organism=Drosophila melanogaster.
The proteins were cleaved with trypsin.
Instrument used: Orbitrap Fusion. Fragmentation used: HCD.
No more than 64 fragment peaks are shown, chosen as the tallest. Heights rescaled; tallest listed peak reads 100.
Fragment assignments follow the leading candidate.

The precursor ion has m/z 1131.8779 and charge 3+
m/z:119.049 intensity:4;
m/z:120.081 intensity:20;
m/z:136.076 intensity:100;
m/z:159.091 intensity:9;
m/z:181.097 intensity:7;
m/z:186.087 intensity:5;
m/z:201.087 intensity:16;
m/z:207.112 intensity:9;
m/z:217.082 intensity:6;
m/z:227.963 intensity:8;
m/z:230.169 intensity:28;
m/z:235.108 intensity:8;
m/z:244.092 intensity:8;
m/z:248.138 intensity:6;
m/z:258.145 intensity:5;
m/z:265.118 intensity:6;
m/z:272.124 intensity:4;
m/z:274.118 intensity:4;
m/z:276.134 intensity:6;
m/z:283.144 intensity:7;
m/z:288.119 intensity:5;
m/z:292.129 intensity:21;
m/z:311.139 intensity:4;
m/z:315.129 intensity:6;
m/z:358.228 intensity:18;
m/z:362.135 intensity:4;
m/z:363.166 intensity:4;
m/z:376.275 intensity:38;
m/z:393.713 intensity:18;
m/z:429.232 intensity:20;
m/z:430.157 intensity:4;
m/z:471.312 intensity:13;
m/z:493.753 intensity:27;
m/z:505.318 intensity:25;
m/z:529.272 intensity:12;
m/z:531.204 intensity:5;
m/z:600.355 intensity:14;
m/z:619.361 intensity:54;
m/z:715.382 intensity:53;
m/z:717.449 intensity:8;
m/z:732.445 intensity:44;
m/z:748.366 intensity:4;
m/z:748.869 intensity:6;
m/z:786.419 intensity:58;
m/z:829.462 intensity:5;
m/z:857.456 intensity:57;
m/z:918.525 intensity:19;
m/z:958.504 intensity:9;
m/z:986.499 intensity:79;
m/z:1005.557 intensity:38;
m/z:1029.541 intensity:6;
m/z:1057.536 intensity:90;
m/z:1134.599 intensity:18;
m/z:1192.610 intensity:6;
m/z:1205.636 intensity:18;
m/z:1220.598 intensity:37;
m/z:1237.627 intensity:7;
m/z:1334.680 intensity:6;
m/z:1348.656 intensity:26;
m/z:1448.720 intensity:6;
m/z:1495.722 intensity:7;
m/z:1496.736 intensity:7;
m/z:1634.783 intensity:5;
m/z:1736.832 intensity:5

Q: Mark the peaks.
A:
376.275: y1+ +K[TMT6plex]
505.318: y2+ +E
619.361: y3+ +N
732.445: y4+ +L
918.525: y5+ +W
1005.557: y6+ +S
1134.599: y7+ +E
1205.636: y8+ +A
1334.680: y9+ +E
1448.720: y10+ +N
1634.783: y12+ +DA
358.228: b1+ +[TMT6plex]-Q
471.312: b2+ +L
600.355: b3+ +E
715.382: b4+ +D
786.419: b5+ +A
857.456: b6+ +A
986.499: b7+ +E
1057.536: b8+ +A
1220.598: b9+ +Y
1348.656: b10+ +Q
1495.722: b11+ +F
829.462: a6+
958.504: a7+
1029.541: a8+
1192.610: a9+
186.087: AN internal
201.087: AE internal
207.112: AY-CO internal
217.082: TD internal
235.108: AY internal
244.092: NE internal
248.138: QF-CO internal
265.118: YT internal
272.124: AAE internal
274.118: SW internal
276.134: QF internal
283.144: FY-CO internal
288.119: TDA internal
292.129: YQ internal
311.139: FY internal
315.129: ANE internal
363.166: AYQ internal
430.157: DANE internal
120.081: immonium F
136.076: immonium Y
159.091: immonium W
230.169: intact tag
1496.736: b11+ M+1

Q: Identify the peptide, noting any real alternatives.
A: {"[TMT6plex]-QLEDAAEAYQFYTDANEAESWLNEK[TMT6plex]": "high, 99%"}